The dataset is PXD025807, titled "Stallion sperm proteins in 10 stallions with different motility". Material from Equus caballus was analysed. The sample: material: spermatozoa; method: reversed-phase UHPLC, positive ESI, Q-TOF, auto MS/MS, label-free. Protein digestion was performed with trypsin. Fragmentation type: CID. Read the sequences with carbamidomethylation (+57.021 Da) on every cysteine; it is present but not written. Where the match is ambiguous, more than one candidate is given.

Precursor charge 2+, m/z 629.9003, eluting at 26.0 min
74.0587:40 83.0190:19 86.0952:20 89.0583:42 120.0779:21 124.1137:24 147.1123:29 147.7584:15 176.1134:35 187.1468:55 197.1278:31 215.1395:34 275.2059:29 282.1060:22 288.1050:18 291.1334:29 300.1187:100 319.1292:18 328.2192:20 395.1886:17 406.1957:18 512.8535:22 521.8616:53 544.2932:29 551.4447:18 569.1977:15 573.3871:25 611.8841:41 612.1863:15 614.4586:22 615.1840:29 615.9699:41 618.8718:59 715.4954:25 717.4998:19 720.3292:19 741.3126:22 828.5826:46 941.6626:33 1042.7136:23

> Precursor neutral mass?
That works out to 1257.786 Da: (m/z − 1.00728) × 2.

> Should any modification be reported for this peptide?
None.

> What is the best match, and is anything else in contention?
DTTIITILLKK
Chance of being right: 0.99
Alternative assignments: none close

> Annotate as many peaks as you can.
74.0587 imm T; 86.0952 imm L/I; 147.1123 y1; 275.2059 y2; 300.1187 b3-H2O; 328.2192 int. TII; 512.8535 y9-H2O++; 521.8616 y9++; 544.2932 b5; 614.4586 y5; 715.4954 y6; 828.5826 y7; 941.6626 y8; 1042.7136 y9

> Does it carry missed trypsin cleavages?
1 missed, following K10.